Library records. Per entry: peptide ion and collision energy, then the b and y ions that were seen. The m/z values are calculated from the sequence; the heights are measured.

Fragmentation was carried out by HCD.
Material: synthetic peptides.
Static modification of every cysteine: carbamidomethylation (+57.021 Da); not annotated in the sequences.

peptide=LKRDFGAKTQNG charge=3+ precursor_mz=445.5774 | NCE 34
190.0822 40 y2
257.1608 100 b4^2+
330.6950 33 b5^2+
394.7243 97 b7^2+
458.7718 64 b8^2+
509.2956 51 b9^2+
513.3143 53 b4
547.2834 61 y5
573.3250 77 b10^2+
611.3204 77 y11^2+
675.3420 68 y7
788.4413 84 b7
916.5363 25 b8

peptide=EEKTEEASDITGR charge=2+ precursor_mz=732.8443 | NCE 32
175.1190 5 y1
232.1404 7 y2
259.0925 4 b2
333.1881 13 y3
387.1874 6 b3
446.2722 31 y4
488.2351 14 b4
489.2303 2 y9^2+
561.2991 9 y5
603.8017 50 y11^2+
617.2777 4 b5
648.3311 30 y6
668.3230 9 y12^2+
719.3682 50 y7
746.3203 4 b6
817.3574 2 b7
848.4108 51 y8
977.4534 67 y9
1019.4164 2 b9
1078.5011 100 y10
1206.5961 11 y11

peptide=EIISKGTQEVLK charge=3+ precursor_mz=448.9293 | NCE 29
147.1128 14 y1
243.1339 4 b2
260.1969 10 y2
359.2653 6 y3
443.2500 7 b4
451.7689 26 y8^2+
488.3079 9 y4
495.2849 100 y9^2+
551.8270 55 y10^2+
571.3450 3 b5
608.3690 3 y11^2+
616.3665 6 y5
628.3665 24 b6
717.4141 5 y6
774.4356 53 y7
902.5306 7 y8
989.5626 7 y9

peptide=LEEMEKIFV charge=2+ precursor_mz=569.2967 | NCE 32
118.0863 24 y1
243.1339 100 b2
265.1547 37 y2
372.1765 31 b3
506.3337 21 y4
635.3763 19 y5
760.3546 39 b6
766.4167 17 y6
873.4387 42 b7
895.4594 33 y7
1020.5070 8 b8